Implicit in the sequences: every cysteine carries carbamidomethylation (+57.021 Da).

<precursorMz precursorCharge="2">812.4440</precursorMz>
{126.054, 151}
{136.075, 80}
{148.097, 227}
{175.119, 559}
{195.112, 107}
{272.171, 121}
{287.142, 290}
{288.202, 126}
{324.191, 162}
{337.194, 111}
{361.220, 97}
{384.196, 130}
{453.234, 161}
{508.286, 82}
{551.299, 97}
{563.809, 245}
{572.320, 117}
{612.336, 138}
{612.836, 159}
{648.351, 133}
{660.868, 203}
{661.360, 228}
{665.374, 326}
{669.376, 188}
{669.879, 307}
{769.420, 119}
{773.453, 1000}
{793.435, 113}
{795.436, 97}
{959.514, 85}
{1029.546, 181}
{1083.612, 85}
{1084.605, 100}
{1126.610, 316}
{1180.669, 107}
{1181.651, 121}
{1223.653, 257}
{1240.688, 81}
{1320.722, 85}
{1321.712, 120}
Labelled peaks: 175.12 is y1 +R, 665.37 is y6, 793.44 is y7 +Q, 572.32 is y10++ +PPR, 1240.69 is y11 +P, 669.38 is y12++ +P, 287.14 is b2 +[Acetyl]-ML, 384.20 is b3 +P, 959.51 is b8, 551.30 is y5-NH3, 648.35 is y6-NH3, 1126.61 is y10-NH3, 563.81 is y10-NH3++, 612.34 is y11-NH3++, 1320.72 is y12-NH3, 660.87 is y12-NH3++, 195.11 is int PP, 612.84 is y11-NH3++ isotope, 669.88 is y12++ isotope
Sequences that fit:
  [Acetyl]-MLPPPPRQPPPQAR, 90%
PTMs: acetylation on the N-terminus; Elemental formula: C73H118N22O18S; Calculated monoisotopic mass: 1622.8715 Da; Share of listed intensity explained: 50%; Bonds covered: 6 of 13; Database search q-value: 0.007; Protein: MARVEL domain-containing protein 1 (Marveld1, Q7TQJ1); Residues: 1-14; Taxon: Mus musculus; Order taken from the database: M1-L2, P5-R7, P9-A13

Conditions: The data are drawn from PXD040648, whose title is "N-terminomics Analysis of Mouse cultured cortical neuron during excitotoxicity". Derived from Mus musculus. Sample details: strain: C57BL/6; material: primary cortical neurons (embryonic, 7 days in vitro); medium: neurobasal medium with B27; extract: N-terminal peptide enrichment (TAILS); fraction: fraction 1. The proteins underwent trypsin digestion. Acquisition: HCD on LTQ Orbitrap.